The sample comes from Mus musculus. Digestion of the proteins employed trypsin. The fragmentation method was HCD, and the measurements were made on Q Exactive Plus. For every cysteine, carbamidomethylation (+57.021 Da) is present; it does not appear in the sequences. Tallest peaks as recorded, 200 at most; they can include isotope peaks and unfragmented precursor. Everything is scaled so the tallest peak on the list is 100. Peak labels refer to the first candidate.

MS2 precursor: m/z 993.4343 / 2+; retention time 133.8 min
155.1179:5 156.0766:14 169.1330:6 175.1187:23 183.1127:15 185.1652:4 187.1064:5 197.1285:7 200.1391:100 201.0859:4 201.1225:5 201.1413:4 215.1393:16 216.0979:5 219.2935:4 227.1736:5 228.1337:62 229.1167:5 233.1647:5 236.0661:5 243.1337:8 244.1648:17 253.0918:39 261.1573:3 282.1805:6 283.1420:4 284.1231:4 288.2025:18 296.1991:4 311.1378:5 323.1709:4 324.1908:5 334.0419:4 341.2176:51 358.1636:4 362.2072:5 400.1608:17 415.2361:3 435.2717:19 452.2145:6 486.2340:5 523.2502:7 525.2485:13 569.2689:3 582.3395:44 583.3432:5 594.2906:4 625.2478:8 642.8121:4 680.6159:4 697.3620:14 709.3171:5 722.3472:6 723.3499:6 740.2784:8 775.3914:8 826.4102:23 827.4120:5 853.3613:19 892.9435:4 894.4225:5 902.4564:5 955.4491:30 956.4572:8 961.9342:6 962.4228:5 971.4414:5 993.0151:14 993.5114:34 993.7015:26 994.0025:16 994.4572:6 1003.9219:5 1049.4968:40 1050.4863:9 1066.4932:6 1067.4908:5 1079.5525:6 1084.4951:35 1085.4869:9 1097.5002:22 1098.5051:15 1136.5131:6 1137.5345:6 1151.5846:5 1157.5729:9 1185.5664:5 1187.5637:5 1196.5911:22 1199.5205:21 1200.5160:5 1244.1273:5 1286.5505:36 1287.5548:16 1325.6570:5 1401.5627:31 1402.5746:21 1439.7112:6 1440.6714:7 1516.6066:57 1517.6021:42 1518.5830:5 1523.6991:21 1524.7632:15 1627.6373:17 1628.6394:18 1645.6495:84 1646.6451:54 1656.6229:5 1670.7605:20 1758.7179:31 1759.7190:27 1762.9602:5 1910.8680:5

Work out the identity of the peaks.
175.12 = y1+ +R; 288.20 = y2+ +L; 435.27 = y3+ +F; 582.34 = y4+ +F; 697.36 = y5+ +D; 826.41 = y6+ +E; 955.45 = y7+ +E; 1084.50 = y8+ +E; 1199.52 = y9+ +D; 1286.55 = y10+ +S; 1516.61 = y12+ +DD; 1645.65 = y13+ +E; 1758.72 = y14+ +L; 228.13 = b2+ +NL; 341.22 = b3+ +L; 1627.64 = y13-H2O+; 324.19 = b3-NH3+; 200.14 = a2+; 215.14 = internal-LE-CO; 227.17 = internal-LL; 233.16 = internal-FL-CO; 243.13 = internal-LE; 261.16 = internal-FL; 523.25 = internal-DFFL; 201.14 = a2+ isotope; 583.34 = y4+ isotope; 827.41 = y6+ isotope; 956.46 = y7+ isotope; 1200.52 = y9+ isotope; 1287.55 = y10+ isotope; 1517.60 = y12+ isotope; 1628.64 = y13-H2O+ isotope; 1646.65 = y13+ isotope; 1759.72 = y14+ isotope

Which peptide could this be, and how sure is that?
NLLEDDSDEEEDFFLR
ID confidence: 99%

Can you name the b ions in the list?
b2 and b3.

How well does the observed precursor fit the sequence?
With a calculated m/z of 993.4342, the error comes to +0.1 ppm.

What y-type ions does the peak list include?
y1, y2, y3, y4, y5, y6, y7, y8, y9, y10, y12, y13 and y14.